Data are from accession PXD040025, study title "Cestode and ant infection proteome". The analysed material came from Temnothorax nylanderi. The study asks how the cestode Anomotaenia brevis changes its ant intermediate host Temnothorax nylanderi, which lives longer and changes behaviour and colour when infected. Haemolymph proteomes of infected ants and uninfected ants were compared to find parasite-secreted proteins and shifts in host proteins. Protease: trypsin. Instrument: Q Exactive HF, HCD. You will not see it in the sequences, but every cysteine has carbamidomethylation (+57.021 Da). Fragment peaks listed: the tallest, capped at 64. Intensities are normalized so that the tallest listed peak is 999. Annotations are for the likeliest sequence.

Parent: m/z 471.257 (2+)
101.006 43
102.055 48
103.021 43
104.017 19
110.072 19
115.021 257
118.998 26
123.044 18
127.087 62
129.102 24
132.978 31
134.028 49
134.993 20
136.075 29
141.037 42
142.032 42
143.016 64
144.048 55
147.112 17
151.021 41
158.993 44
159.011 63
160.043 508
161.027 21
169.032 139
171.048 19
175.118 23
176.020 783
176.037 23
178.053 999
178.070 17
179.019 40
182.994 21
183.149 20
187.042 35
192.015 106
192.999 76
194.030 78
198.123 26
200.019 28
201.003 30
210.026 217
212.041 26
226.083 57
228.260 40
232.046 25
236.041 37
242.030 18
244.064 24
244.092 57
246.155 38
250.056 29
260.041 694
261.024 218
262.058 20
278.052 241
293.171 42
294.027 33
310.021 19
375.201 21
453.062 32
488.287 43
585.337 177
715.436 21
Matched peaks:
102.055 → a1
175.118 → y1
226.083 → b2-H2O
244.092 → b2
246.155 → y2
293.171 → y5^2
375.201 → y3
488.287 → y4
585.337 → y5
Assignment: ENLPLEAR - 90%
Formula: C40H68N12O14
Calculated mass: 940.4978 Da
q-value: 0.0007
Precursor neutral mass: 940.499 Da
Order not shown by the fragments: E1-N2